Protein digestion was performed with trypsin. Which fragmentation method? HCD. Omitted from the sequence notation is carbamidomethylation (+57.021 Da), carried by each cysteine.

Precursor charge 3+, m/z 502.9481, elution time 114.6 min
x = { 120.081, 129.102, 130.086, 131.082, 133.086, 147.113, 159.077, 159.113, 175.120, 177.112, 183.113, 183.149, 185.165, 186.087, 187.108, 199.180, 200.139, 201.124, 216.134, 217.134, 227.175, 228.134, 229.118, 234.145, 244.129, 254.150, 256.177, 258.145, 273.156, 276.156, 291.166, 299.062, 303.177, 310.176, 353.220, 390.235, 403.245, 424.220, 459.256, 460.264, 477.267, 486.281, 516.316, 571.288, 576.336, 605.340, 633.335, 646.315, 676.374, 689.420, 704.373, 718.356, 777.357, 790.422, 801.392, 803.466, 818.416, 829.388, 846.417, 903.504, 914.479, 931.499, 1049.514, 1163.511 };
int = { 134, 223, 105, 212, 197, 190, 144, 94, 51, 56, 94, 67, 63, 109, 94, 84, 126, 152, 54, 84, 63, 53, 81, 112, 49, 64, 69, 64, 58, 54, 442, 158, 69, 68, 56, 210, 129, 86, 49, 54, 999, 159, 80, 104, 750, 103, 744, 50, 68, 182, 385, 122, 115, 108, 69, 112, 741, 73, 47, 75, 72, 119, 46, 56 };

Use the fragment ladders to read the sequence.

The precursor has m/z 502.9481 and charge 3+, which gives a neutral mass of 1505.822 Da.

The y ladder begins at 19.018 (water plus a proton) and is read from the C-terminus:
y1 147.113: +128.095 = K
y2 234.145: +87.032 = S
y3 291.166: +57.021 = G
y4 390.235: +99.069 = V
y5 477.267: +87.032 = S
y6 576.336: +99.069 = V
y7 689.420: +113.084 = L/I
y8 803.466: +114.046 = N
Beyond the last y ion, up to the whole peptide (MH+): 703.36 = a gap, not read here

We read the b series from the N-terminus, starting from a proton (1.007):
b2 256.177: +255.170 = a gap that could be R + V
b3 403.245: +147.068 = F
b5 633.335: +230.090 = a gap that could be E + T, or M + V
b6 704.373: +71.038 = A
b7 818.416: +114.043 = N
b8 931.499: +113.083 = L/I

Combined: (255.170 Da)F(230.090 Da)ANLVSVGSK. These steps give only the mass of each gap. Mass does not tell L from I, so L stands for either.

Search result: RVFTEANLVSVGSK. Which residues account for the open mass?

Gap 255.170 -> RV (255.170)
Gap 230.090 -> TE (230.090)
Total: 1505.820 Da calculated, 1505.822 Da from the precursor.

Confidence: near certain, 99%
Peak identities: 120.081: b2-17^2, 129.102: y1-18, 130.086: y1-17, 147.113: y1, 186.087: AN internal, 187.108: y4-17^2, 200.139: NL-28 internal, 216.134: y2-18, 228.134: NL internal, 234.145: y2, 244.129: SVG internal, 256.177: b2, 273.156: y3-18, 291.166: y3, 390.235: y4, 403.245: b3, 459.256: y5-18, 477.267: y5, 486.281: b4-18, 576.336: y6, 605.340: a5, 633.335: b5, 676.374: a6, 689.420: y7, 704.373: b6, 790.422: a7, 801.392: b7-17, 803.466: y8, 818.416: b7, 903.504: a8, 914.479: b8-17, 931.499: b8